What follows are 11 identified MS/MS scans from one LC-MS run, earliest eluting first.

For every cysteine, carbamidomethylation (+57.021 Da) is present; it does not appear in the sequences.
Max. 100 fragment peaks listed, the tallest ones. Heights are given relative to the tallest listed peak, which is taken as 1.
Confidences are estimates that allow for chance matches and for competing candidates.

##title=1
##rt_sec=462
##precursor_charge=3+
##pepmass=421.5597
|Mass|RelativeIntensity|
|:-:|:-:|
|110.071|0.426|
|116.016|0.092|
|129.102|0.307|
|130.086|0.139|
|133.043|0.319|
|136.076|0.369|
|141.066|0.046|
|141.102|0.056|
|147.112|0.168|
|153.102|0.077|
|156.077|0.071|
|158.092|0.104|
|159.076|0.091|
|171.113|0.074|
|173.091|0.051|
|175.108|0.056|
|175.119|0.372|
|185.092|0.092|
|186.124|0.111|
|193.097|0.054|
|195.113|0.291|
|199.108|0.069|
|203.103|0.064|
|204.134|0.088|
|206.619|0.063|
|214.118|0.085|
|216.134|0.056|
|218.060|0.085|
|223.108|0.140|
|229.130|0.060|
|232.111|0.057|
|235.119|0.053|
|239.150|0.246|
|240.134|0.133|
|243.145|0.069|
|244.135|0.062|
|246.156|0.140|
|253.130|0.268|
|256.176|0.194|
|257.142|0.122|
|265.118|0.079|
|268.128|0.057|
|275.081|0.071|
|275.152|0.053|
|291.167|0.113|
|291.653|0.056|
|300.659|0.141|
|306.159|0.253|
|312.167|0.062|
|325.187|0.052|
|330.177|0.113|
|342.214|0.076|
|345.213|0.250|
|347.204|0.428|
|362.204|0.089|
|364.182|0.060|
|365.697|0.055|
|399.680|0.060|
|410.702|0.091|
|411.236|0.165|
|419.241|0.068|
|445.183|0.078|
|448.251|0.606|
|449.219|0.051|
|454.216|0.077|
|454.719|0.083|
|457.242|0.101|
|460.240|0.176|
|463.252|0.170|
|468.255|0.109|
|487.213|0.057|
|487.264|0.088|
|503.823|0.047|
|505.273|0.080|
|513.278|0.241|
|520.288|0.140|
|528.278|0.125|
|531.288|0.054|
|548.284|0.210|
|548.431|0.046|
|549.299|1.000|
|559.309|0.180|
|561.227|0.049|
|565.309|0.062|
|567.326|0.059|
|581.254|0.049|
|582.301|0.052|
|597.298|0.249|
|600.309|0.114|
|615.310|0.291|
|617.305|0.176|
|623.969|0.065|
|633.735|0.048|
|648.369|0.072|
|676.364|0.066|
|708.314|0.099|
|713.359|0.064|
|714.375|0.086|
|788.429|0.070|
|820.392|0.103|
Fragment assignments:
m/z 175.12: y1 +R
m/z 246.16: y2 +A
m/z 347.20: y3 +T
m/z 448.25: y4 +T
m/z 549.30: y5 +T
m/z 275.15: y5(2+)
m/z 648.37: y6 +V
m/z 243.15: b2 +KN
m/z 342.21: b3 +V
m/z 457.24: b4 +D
m/z 528.28: b5 +A
m/z 615.31: b6 +S
m/z 714.38: b7 +V
m/z 158.09: y1-NH3
m/z 229.13: y2-NH3
m/z 330.18: y3-NH3
m/z 531.29: y5-H2O
m/z 788.43: y8-H2O
m/z 325.19: b3-NH3
m/z 597.30: b6-H2O
Best hit: KNVDASVTTTAR
Certainty: 99%
Runners-up: none in contention
PTMs: none; Chemical formula: C51H91N17O20; Calculated mass: 1261.6626 Da; Mass error: -4.2 ppm; Precursor neutral mass: 1261.657 Da; Residues the ladder does not order: K1-N2
Probably mixed in: VRYECASGYHTASGK (4+), giving y1 147.11, y2 204.13, b2 256.18, y3 291.17, y4 362.20, b3 419.24, y5 463.25, b4 548.28, y6 600.31, b5 708.31, y8 820.39

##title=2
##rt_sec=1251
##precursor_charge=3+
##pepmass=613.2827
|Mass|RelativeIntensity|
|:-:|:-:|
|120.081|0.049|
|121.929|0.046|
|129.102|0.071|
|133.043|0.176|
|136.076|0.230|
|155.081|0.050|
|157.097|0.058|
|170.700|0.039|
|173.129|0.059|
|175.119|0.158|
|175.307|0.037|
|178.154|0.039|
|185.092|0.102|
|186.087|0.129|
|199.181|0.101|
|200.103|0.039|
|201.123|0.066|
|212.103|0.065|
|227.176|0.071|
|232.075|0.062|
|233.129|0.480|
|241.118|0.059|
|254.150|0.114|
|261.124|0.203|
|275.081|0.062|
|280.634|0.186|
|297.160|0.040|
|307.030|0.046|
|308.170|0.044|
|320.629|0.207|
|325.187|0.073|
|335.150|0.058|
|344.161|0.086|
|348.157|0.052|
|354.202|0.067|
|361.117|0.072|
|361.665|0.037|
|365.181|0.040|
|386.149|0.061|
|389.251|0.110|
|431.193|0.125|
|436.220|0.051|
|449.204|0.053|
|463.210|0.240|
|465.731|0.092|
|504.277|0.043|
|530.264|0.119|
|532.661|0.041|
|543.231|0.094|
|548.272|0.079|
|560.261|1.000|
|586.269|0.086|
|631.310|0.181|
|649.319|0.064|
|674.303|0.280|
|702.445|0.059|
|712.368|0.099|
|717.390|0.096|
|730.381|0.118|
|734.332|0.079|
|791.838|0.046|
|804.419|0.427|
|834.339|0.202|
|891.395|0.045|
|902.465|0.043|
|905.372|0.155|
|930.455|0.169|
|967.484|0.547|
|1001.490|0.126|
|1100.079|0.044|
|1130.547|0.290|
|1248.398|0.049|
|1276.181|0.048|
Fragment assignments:
m/z 175.12: y1 +R
m/z 335.15: y2 +C
m/z 463.21: y4 +GA
m/z 560.26: y5 +P
m/z 280.63: y5(2+)
m/z 674.30: y6 +N
m/z 834.34: y7 +C
m/z 905.37: y8 +A
m/z 185.09: b2 +SP
m/z 348.16: b3 +Y
m/z 449.20: b4 +T
m/z 548.27: b5 +V
m/z 649.32: b6 +T
m/z 543.23: y5-NH3
m/z 431.19: b4-H2O
m/z 530.26: b5-H2O
m/z 631.31: b6-H2O
m/z 730.38: b7-H2O
m/z 157.10: a2
m/z 386.15: internal PGAC
m/z 133.04: immonium C(cam)
m/z 136.08: immonium Y
Best hit: SPYTVTVGQACNPGACR
Certainty: 99%
Runners-up: none in contention
PTMs: only the fixed ones; Chemical formula: C75H120N24O26S2; Calculated mass: 1836.8247 Da; Mass error: +0.9 ppm; Precursor neutral mass: 1836.826 Da; Residues the ladder does not order: S1-P2, V7-Q9, G14-A15

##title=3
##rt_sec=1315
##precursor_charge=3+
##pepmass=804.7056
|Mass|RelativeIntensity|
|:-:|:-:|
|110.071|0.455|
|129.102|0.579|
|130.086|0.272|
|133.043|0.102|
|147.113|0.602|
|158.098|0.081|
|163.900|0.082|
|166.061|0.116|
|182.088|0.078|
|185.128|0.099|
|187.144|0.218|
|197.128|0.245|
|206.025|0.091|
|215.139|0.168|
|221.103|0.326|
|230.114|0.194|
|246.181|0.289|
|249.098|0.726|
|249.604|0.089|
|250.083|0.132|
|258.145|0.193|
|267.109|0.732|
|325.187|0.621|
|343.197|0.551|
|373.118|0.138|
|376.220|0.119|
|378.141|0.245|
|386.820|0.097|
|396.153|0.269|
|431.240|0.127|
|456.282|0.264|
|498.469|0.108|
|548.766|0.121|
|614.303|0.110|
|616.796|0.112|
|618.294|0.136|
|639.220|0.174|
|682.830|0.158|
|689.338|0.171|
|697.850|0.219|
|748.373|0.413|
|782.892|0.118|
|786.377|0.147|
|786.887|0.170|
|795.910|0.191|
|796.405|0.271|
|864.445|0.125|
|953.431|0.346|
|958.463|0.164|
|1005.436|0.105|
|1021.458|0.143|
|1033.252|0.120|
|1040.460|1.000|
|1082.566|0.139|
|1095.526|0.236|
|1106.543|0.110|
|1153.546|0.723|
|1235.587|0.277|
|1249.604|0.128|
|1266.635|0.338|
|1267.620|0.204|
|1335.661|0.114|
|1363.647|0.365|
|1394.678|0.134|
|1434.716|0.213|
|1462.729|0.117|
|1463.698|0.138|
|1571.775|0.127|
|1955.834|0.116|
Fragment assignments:
m/z 147.11: y1 +K
m/z 376.22: y3 +TQ
m/z 958.46: y8
m/z 1095.53: y9 +H
m/z 616.80: y10(2+) +H
m/z 1571.78: y13 +PEL
m/z 786.38: y13(2+)
m/z 267.11: b2 +EH
m/z 396.15: b3 +E
m/z 129.10: y1-H2O
m/z 130.09: y1-NH3
m/z 258.15: y2-NH3
m/z 378.14: b3-H2O
m/z 639.22: b5-H2O
m/z 614.30: internal PELHH
m/z 110.07: immonium H
m/z 133.04: immonium C(cam)
Best hit: EHETCLAPELHHGNYFTTQK
Certainty: 90%
Runners-up: none in contention
PTMs: only the fixed ones; Chemical formula: C105H154N30O34S; Calculated mass: 2411.0964 Da; Mass error: -0.6 ppm; Precursor neutral mass: 2411.095 Da; Residues the ladder does not order: E1-H2, T4-A7, P8-L10, G13-T17, T18-Q19

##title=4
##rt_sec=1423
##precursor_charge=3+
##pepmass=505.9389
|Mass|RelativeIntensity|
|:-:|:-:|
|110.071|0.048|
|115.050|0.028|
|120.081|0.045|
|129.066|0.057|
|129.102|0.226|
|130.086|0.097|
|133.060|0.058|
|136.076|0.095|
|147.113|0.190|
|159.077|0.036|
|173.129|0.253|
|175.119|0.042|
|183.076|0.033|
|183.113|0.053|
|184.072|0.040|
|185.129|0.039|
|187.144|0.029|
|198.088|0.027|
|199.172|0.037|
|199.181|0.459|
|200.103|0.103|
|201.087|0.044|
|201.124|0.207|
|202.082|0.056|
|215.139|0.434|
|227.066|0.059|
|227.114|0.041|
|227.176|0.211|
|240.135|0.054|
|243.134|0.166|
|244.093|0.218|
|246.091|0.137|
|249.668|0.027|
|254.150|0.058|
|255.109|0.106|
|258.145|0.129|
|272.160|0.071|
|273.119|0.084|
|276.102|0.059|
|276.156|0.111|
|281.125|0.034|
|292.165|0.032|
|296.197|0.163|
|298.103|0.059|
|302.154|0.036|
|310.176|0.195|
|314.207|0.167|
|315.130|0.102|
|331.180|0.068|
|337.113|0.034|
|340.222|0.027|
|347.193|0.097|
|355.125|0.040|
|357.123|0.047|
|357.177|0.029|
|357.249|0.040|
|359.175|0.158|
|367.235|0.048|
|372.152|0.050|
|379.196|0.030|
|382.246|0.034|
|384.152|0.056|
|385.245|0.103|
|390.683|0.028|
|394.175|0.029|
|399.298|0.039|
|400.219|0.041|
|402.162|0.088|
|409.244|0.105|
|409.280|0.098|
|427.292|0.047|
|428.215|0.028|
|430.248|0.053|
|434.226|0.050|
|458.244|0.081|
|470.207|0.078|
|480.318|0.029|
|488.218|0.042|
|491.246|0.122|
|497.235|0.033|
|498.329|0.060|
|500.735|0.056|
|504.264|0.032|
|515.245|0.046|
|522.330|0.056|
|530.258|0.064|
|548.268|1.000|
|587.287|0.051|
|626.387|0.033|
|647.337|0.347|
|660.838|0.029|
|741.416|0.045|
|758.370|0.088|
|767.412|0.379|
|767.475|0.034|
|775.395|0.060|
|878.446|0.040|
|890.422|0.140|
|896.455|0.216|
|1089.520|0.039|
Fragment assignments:
m/z 147.11: y1 +K
m/z 276.16: y2 +E
m/z 347.19: y3 +A
m/z 434.23: y4 +S
m/z 491.25: y5 +G
m/z 548.27: y6 +G
m/z 647.34: y7 +V
m/z 775.40: y8 +Q
m/z 890.42: y9 +D
m/z 1089.52: y11 +AQ
m/z 227.18: b2 +IL
m/z 314.21: b3 +S
m/z 427.29: b4 +L
m/z 498.33: b5 +A
m/z 626.39: b6 +Q
m/z 741.42: b7 +D
m/z 129.10: y1-H2O
m/z 130.09: y1-NH3
m/z 258.15: y2-H2O
m/z 530.26: y6-H2O
m/z 758.37: y8-NH3
m/z 379.20: y8-H2O(2+)
m/z 500.74: y10-H2O(2+)
m/z 296.20: b3-H2O
m/z 409.28: b4-H2O
m/z 480.32: b5-H2O
m/z 199.18: a2
m/z 399.30: a4
m/z 115.05: internal GG
m/z 159.08: internal SA
m/z 173.13: internal LS-CO
m/z 183.08: internal AE-H2O
m/z 183.11: internal LS-H2O
m/z 184.07: internal GGS-H2O
m/z 185.13: internal LA
m/z 200.10: internal AQ
m/z 201.09: internal AE
m/z 201.12: internal LS
m/z 202.08: internal GGS
m/z 244.09: internal QD
m/z 254.15: internal SLA-H2O
m/z 272.16: internal SLA
m/z 273.12: internal GGSA
m/z 315.13: internal AQD
m/z 372.15: internal QDQ
m/z 385.25: internal LSLA
m/z 400.22: internal SLAQ
m/z 428.22: internal LAQD
Best hit: ILSLAQDQVGGSAEK
Certainty: 99%
Runners-up: none in contention
PTMs: none; Chemical formula: C64H110N18O24; Calculated mass: 1514.7940 Da; Mass error: +0.5 ppm; Precursor neutral mass: 1514.795 Da; Residues the ladder does not order: none
Probably mixed in: IEGGMLVYK (2+), giving b2 243.13, y2 310.18, b4 357.18, y3 409.24, b5 488.22, y4 522.33, y7 767.41, y8 896.46

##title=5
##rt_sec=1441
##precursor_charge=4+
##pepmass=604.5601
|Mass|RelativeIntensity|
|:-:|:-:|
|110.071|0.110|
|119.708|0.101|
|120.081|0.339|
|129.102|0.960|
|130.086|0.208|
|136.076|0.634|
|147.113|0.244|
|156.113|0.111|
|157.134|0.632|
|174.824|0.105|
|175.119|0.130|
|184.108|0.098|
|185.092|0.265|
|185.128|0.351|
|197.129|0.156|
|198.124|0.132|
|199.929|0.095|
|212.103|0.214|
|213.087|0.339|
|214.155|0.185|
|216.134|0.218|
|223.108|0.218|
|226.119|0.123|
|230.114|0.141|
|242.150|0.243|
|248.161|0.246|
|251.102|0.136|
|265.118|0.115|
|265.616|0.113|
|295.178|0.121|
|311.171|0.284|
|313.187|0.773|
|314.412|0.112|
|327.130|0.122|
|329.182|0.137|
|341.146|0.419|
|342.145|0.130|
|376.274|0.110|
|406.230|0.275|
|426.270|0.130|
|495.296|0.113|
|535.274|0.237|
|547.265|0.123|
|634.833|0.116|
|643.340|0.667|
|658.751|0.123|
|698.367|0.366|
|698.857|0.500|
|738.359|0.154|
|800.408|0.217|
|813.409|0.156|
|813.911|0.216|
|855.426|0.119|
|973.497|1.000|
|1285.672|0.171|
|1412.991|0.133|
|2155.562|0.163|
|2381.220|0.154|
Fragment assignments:
m/z 147.11: y1 +K
m/z 248.16: y2 +T
m/z 406.23: y4 +SA
m/z 535.27: y5 +E
m/z 973.50: y9
m/z 1285.67: y12 +PSK
m/z 643.34: y12(2+)
m/z 813.41: y15(2+) +PDQ
m/z 185.13: b2 +AI
m/z 313.19: b3 +Q
m/z 426.27: b4 +I
m/z 129.10: y1-H2O
m/z 130.09: y1-NH3
m/z 634.83: y12-NH3(2+)
m/z 698.37: y13-H2O(2+)
m/z 698.86: y13-NH3(2+)
m/z 295.18: b3-H2O
m/z 495.30: b5-H2O
m/z 157.13: a2
m/z 184.11: internal NP-CO
m/z 185.09: internal PS
m/z 198.12: internal QP-CO
m/z 212.10: internal NP
m/z 213.09: internal PD
m/z 214.16: internal IQ-CO
m/z 216.13: internal SK
m/z 223.11: internal SY-CO
m/z 226.12: internal QP
m/z 242.15: internal IQ
m/z 251.10: internal SY
m/z 311.17: internal QIS-H2O
m/z 327.13: internal NPD
m/z 329.18: internal QIS
m/z 341.15: internal PDQ
m/z 136.08: immonium Y
m/z 813.91: y15(2+) M+1
Best hit: AIQISYNPDQPSKPNNIESATK
Certainty: 90%
Runners-up: none in contention
PTMs: none; Chemical formula: C104H167N29O37; Calculated mass: 2414.2078 Da; Mass error: +1.5 ppm; Precursor neutral mass: 2414.211 Da; Residues the ladder does not order: A1-I2, S5-N7, P8-Q10, P11-K13, P14-I17, S19-A20

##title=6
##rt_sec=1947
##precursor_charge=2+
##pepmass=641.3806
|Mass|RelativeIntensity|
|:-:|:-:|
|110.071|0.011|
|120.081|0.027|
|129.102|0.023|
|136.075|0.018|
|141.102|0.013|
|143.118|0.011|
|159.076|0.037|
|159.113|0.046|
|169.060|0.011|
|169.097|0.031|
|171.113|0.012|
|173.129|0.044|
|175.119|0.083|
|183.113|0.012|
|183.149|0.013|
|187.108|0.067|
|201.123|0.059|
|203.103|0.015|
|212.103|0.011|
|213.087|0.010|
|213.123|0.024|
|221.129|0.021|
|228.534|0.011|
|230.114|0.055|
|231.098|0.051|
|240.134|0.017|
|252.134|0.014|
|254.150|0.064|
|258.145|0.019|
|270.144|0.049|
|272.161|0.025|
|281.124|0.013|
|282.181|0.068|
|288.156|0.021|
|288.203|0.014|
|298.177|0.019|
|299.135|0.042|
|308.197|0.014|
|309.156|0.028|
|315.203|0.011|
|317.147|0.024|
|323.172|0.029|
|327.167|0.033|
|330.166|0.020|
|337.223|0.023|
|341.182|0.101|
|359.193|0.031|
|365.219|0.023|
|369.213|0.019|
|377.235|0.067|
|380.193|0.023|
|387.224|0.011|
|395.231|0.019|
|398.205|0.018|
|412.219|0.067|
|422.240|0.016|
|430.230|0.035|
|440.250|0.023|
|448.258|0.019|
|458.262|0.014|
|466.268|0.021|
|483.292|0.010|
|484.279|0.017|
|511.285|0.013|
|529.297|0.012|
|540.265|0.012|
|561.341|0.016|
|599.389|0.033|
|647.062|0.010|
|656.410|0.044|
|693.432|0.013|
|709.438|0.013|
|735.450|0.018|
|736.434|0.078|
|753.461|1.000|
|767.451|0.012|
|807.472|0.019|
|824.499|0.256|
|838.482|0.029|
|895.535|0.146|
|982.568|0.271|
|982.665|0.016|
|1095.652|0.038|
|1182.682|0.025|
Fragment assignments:
m/z 175.12: y1 +R
m/z 288.20: y2 +L
m/z 599.39: y5 +PLT
m/z 656.41: y6 +G
m/z 753.46: y7 +P
m/z 377.24: y7(2+)
m/z 824.50: y8 +A
m/z 895.54: y9 +A
m/z 982.57: y10 +S
m/z 1095.65: y11 +L
m/z 1182.68: y12 +S
m/z 187.11: b2 +VS
m/z 387.22: b4 +LS
m/z 458.26: b5 +A
m/z 529.30: b6 +A
m/z 735.45: y7-H2O
m/z 736.43: y7-NH3
m/z 807.47: y8-NH3
m/z 169.10: b2-H2O
m/z 282.18: b3-H2O
m/z 369.21: b4-H2O
m/z 440.25: b5-H2O
m/z 511.29: b6-H2O
m/z 159.11: a2
m/z 159.08: internal SA
m/z 173.13: internal SL-CO
m/z 183.11: internal SL-H2O
m/z 201.12: internal SL
m/z 212.10: internal SAA-H2O
m/z 230.11: internal SAA
m/z 240.13: internal AAP
m/z 252.13: internal PGP
m/z 254.15: internal LSA-H2O
m/z 270.14: internal SLS-H2O
m/z 272.16: internal LSA
m/z 288.16: internal SLS
m/z 323.17: internal APGP
m/z 327.17: internal SAAP
m/z 359.19: internal SLSA
m/z 365.22: internal PGPL
m/z 466.27: internal PGPLT
Best hit: VSLSAAPGPLTLR
Certainty: 99%
Runners-up: none in contention
PTMs: none; Chemical formula: C57H100N16O17; Calculated mass: 1280.7452 Da; Mass error: +1.1 ppm; Precursor neutral mass: 1280.747 Da; Residues the ladder does not order: P9-T11

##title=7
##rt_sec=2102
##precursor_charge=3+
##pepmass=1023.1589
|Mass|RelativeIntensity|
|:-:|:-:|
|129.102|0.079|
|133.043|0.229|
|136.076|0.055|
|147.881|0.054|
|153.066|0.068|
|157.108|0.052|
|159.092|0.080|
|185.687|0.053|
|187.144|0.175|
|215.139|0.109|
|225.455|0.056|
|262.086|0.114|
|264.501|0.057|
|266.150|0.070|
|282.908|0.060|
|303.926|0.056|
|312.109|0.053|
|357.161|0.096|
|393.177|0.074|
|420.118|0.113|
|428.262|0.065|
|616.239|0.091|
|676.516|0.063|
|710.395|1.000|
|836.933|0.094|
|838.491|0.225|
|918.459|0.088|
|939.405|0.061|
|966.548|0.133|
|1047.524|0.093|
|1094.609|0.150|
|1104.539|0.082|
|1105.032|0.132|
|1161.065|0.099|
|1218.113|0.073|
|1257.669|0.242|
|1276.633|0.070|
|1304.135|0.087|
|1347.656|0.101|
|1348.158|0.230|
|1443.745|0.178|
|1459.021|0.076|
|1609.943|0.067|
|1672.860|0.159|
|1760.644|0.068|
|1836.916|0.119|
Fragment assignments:
m/z 428.26: y4
m/z 710.40: y7 +PGQ
m/z 838.49: y8 +K
m/z 966.55: y9 +Q
m/z 1094.61: y10 +Q
m/z 1257.67: y11 +Y
m/z 1443.75: y12 +W
m/z 1672.86: y14 +TQ
m/z 836.93: y14(2+)
m/z 918.46: y15(2+) +Y
m/z 1161.07: y19(2+)
m/z 215.14: b2 +IT
m/z 157.11: y1-H2O
m/z 357.16: b3-H2O
m/z 616.24: b6-H2O
m/z 187.14: a2
m/z 262.09: internal TC
m/z 393.18: internal QYT
m/z 420.12: internal CSGD
m/z 133.04: immonium C(cam)
m/z 136.08: immonium Y
m/z 159.09: immonium W
Best hit: ITCSGDLLDEQYTQWYQQKPGQGPVR
Certainty: 90%
Runners-up: none in contention
PTMs: only the fixed ones; Chemical formula: C134H203N37O44S; Calculated mass: 3066.4505 Da; Mass error: +1.4 ppm; Precursor neutral mass: 3066.455 Da; Residues the ladder does not order: I1-T2, C3-L7, L8-Q11, T13-Q14, P20-Q22, G23-R26

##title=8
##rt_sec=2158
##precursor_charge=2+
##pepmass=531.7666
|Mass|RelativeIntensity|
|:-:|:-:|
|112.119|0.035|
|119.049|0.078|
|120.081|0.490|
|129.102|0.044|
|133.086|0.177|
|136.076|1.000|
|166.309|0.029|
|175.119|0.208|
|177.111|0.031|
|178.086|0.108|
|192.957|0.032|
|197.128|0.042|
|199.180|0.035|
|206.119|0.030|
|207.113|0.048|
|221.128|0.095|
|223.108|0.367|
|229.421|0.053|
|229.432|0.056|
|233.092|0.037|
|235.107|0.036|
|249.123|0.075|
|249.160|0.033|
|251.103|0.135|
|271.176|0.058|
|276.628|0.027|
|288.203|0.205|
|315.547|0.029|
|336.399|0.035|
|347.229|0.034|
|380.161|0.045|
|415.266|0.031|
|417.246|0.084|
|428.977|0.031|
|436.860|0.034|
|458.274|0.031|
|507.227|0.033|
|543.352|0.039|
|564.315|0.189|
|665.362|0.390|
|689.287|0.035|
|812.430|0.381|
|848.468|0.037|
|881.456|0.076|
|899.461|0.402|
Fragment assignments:
m/z 175.12: y1 +R
m/z 288.20: y2 +L
m/z 417.25: y3 +E
m/z 564.32: y4 +F
m/z 665.36: y5 +T
m/z 812.43: y6 +F
m/z 899.46: y7 +S
m/z 251.10: b2 +YS
m/z 271.18: y2-NH3
m/z 881.46: y7-H2O
m/z 233.09: b2-H2O
m/z 380.16: b3-H2O
m/z 223.11: a2
m/z 207.11: internal SF-CO
m/z 221.13: internal FT-CO
m/z 235.11: internal SF
m/z 249.12: internal FT
m/z 120.08: immonium F
m/z 136.08: immonium Y
Best hit: YSFTFELR
Certainty: 99%
Runners-up: none in contention
PTMs: none; Chemical formula: C51H71N11O14; Calculated mass: 1061.5182 Da; Mass error: +0.4 ppm; Precursor neutral mass: 1061.519 Da; Residues the ladder does not order: none

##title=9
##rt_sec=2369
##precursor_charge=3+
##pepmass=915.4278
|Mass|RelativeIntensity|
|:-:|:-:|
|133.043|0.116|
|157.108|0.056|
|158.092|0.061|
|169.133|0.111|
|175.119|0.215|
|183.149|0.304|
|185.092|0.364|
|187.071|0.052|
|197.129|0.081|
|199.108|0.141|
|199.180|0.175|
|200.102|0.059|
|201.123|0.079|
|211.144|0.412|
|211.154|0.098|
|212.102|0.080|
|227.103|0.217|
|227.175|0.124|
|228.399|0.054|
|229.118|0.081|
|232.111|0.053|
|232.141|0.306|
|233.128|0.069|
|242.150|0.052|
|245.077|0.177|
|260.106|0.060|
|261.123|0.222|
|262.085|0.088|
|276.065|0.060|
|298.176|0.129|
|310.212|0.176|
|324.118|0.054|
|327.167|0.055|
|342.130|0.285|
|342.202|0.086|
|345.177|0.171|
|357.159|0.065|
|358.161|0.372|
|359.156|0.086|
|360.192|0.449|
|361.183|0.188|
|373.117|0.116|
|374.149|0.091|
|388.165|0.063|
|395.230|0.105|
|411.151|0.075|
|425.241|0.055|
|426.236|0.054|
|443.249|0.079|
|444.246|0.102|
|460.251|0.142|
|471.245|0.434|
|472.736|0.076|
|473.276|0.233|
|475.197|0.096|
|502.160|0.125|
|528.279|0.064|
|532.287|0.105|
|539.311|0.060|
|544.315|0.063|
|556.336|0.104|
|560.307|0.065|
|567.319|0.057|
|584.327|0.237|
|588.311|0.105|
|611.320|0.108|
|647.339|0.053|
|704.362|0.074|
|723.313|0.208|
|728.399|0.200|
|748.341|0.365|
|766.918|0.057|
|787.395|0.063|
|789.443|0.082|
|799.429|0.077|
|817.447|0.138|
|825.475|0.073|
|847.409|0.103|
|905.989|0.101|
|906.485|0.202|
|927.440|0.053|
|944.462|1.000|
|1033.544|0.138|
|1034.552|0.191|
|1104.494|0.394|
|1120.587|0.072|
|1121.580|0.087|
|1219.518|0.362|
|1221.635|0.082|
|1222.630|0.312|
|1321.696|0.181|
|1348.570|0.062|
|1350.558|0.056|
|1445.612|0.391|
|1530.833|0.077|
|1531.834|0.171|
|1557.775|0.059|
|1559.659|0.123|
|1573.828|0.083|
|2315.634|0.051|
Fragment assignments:
m/z 175.12: y1 +R
m/z 232.14: y2 +G
m/z 361.18: y3 +E
m/z 460.25: y4 +V
m/z 588.31: y5 +Q
m/z 748.34: y6 +C
m/z 847.41: y7 +V
m/z 944.46: y8 +P
m/z 472.74: y8(2+)
m/z 1104.49: y9 +C
m/z 1219.52: y10 +D
m/z 1348.57: y11 +E
m/z 1445.61: y12 +P
m/z 723.31: y12(2+)
m/z 1559.66: y13 +N
m/z 227.18: b2 +IL
m/z 342.20: b3 +D
m/z 471.25: b4 +E
m/z 584.33: b5 +L
m/z 825.48: b7 +LQ
m/z 157.11: y1-H2O
m/z 158.09: y1-NH3
m/z 927.44: y8-NH3
m/z 199.18: a2
m/z 443.25: a4
m/z 556.34: a5
m/z 324.12: internal PED-H2O
m/z 342.13: internal PED
m/z 357.16: internal CPV
m/z 358.16: internal LDE
m/z 373.12: internal DCP
m/z 374.15: internal CVN
m/z 388.17: internal VCQ
m/z 475.20: internal TCVN
m/z 502.16: internal PEDC
m/z 133.04: immonium C(cam)
Best hit: ILDELLQTCVNPEDCPVCQVEGR
Certainty: 99%
Runners-up: none in contention
PTMs: only the fixed ones; Chemical formula: C113H186N32O41S3; Calculated mass: 2743.2615 Da; Mass error: +0.0 ppm; Precursor neutral mass: 2743.262 Da; Residues the ladder does not order: L6-Q7, T8-V10

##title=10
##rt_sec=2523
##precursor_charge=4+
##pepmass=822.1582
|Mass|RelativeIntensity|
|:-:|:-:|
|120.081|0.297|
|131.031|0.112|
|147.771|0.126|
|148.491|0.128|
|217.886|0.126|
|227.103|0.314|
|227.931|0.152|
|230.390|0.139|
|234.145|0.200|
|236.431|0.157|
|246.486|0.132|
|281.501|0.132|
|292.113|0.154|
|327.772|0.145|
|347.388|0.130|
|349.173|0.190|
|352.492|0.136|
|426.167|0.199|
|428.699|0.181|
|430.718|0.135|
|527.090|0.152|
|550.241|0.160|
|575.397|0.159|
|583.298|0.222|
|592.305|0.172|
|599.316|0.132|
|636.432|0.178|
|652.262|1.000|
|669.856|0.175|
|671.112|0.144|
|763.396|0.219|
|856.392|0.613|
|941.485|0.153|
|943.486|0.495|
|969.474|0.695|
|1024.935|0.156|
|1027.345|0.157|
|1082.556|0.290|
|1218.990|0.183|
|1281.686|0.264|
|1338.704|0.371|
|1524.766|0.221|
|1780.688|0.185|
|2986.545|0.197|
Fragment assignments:
m/z 234.15: y2 +SK
m/z 349.17: y3 +D
m/z 599.32: y5 +HL
m/z 943.49: y9
m/z 1281.69: y12 +PQI
m/z 1338.70: y13 +G
m/z 669.86: y13(2+)
m/z 1524.77: y14 +W
m/z 583.30: b6
m/z 856.39: b9 +SEG
m/z 428.70: b9(2+)
m/z 969.47: b10 +L
m/z 1082.56: b11 +L
m/z 592.31: b12(2+) +T
m/z 941.49: a10
m/z 120.08: immonium F
Best hit: RGNSPASEGLLTFDASSAWGPQISASVHLDSK
Certainty: 90%
Runners-up: none in contention
PTMs: none; Chemical formula: C142H221N41O49; Calculated mass: 3284.6062 Da; Mass error: -0.8 ppm; Precursor neutral mass: 3284.604 Da; Residues the ladder does not order: R1-A6, S7-G9, F13-A18, P21-I23, S24-V27, H28-L29, S31-K32

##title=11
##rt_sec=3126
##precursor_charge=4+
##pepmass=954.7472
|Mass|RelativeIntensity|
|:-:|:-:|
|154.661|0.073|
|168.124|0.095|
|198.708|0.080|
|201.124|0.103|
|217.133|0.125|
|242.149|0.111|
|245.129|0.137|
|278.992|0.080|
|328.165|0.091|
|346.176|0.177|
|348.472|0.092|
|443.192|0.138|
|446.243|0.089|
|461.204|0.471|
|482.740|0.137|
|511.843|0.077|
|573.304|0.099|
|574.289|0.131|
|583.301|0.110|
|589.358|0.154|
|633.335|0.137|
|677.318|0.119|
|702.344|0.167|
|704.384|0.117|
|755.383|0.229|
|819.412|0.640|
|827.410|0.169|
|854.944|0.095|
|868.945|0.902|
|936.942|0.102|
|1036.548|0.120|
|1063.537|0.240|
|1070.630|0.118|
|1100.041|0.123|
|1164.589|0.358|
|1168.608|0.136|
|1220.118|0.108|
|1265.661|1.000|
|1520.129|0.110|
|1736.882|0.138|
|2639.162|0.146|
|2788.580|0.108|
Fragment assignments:
m/z 589.36: y5
m/z 704.38: y6 +D
m/z 1168.61: y10
m/z 1265.66: y11 +P
m/z 633.34: y11(2+)
m/z 827.41: b7
m/z 482.74: b8(2+) +H
m/z 1063.54: b9 +V
m/z 1164.59: b10 +T
m/z 755.38: b13(2+) +PTF
m/z 819.41: b14(2+) +Q
m/z 1736.88: b15 +V
m/z 868.95: b15(2+)
m/z 574.29: b10-NH3(2+)
m/z 201.12: internal SI
m/z 217.13: internal PF-CO
m/z 242.15: internal LQ
m/z 245.13: internal PF
m/z 328.17: internal PTF-H2O
m/z 346.18: internal PTF
m/z 461.20: internal PFTD
m/z 573.30: internal PTFQV
m/z 677.32: internal PSYTLD
m/z 702.34: internal PFTDLQ
Best hit: RNNQNSIHVTPTFQVPFTDLQIPSYTLDLSEIK
Certainty: 90%
Runners-up: none in contention
PTMs: none; Chemical formula: C171H267N45O54; Calculated mass: 3814.9530 Da; Mass error: +1.8 ppm; Precursor neutral mass: 3814.960 Da; Residues the ladder does not order: R1-I7, P11-F13, P16-I22, S24-L27, L29-K33

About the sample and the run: Peptides were generated by digestion with trypsin. The mass spectrometer was Q Exactive.